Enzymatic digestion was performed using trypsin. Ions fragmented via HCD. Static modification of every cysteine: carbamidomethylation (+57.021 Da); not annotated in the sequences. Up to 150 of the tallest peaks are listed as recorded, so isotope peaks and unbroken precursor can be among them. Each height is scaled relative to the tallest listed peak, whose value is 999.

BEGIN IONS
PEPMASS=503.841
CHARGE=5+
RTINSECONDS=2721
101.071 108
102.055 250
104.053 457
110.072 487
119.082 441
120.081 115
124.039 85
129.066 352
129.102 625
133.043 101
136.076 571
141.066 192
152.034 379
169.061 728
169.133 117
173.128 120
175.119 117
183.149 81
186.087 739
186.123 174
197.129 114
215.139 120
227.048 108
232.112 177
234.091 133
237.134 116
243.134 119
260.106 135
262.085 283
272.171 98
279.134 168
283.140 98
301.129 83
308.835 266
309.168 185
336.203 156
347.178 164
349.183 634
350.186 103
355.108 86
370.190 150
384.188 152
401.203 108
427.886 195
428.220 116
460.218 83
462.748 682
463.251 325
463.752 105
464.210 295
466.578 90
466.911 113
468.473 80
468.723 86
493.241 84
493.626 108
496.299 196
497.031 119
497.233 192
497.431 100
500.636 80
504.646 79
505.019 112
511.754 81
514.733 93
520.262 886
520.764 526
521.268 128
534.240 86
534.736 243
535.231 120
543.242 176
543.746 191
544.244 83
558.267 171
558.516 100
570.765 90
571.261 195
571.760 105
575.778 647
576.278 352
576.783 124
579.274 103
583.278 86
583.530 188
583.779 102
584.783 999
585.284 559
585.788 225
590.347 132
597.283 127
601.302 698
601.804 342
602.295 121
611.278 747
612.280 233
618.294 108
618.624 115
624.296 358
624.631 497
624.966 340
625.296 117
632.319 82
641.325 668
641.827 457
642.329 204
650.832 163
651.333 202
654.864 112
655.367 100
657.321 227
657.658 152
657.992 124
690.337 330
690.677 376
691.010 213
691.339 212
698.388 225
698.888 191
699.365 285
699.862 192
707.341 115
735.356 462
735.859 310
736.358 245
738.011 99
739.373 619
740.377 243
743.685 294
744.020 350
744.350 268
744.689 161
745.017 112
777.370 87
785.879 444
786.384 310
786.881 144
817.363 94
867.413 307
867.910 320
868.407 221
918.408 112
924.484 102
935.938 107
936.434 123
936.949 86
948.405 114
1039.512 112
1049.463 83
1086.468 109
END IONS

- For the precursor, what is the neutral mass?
  Using (m/z − 1.00728) × 5, the mass is 2514.169 Da.

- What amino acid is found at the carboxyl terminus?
  Arginine, symbol R.

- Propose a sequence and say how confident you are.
  GQTCVVHYTGMLEDGKKFDSSR (0.99)

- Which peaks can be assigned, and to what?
  y1 (175.12); y3 (349.18); y4 (464.21); y5 (611.28); y6 (739.37); y6++ (370.19); y8 (924.48); y8++ (462.75); y8+++ (308.84); y9 (1039.51); y9++ (520.26); y9+++ (347.18); y10++ (584.78); y11++ (641.33); y11+++ (427.89); y13++ (735.36); y14++ (785.88); y15++ (867.41); y16++ (935.94); y16+++ (624.30); y17+++ (657.32); y18+++ (690.34); y19+++ (743.69); y20+++ (777.37); b2 (186.09); y9-NH3++ (511.75); y10-H2O++ (575.78); y11-H2O++ (632.32); b2-NH3 (169.06); b9-H2O++ (514.73); b10-NH3 (1086.47); b10-H2O++ (543.24); int GK (186.12); int LE-CO (215.14); int CV-CO (232.11); int TC-CO (234.09); int VH (237.13); int LE (243.13); int CV (260.11); int TC (262.09); int HY (301.13); int VVH (336.20); immonium Q (101.07); immonium E (102.06); immonium M (104.05); immonium H (110.07); immonium F (120.08); immonium C(cam) (133.04); immonium Y (136.08); y8+++ 13C (309.17); y3 13C (350.19); y11+++ 13C (428.22); y8++ 13C (463.25); y8++ 13C2 (463.75); y9++ 13C (520.76); y9++ 13C2 (521.27); b10-H2O++ 13C (543.75); b10-H2O++ 13C2 (544.24); y10-H2O++ 13C (576.28); y10-H2O++ 13C2 (576.78); y10++ 13C (585.28); y10++ 13C2 (585.79); y5 13C (612.28); y16+++ 13C (624.63); y16+++ 13C2 (624.97); y16+++ 13C3 (625.30); y11++ 13C (641.83); y11++ 13C2 (642.33); y17+++ 13C (657.66); y17+++ 13C2 (657.99); y18+++ 13C (690.68); y18+++ 13C2 (691.01); y18+++ 13C3 (691.34); y13++ 13C (735.86); y13++ 13C2 (736.36); y6 13C (740.38); y19+++ 13C (744.02); y19+++ 13C2 (744.35); y19+++ 13C3 (744.69); y14++ 13C (786.38); y14++ 13C2 (786.88); y15++ 13C (867.91); y15++ 13C2 (868.41); y16++ 13C (936.43)

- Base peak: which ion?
  mz=584.783; ion=y10++; description=the last 10 residues (EDGKKFDSSR), charge 2+

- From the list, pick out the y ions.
  y1, y3, y4, y5, y6, y8, y9, y10, y11, y13, y14, y15, y16, y17, y18, y19 and y20.

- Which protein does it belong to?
  Peptidyl-prolyl cis-trans isomerase FKBP1A (FKBP1A, P62942), residues 20 to 41.

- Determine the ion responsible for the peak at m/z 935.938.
  Identity of m/z 935.938: y16++ - the last 16 residues (HYTGMLEDGKKFDSSR), charge 2+.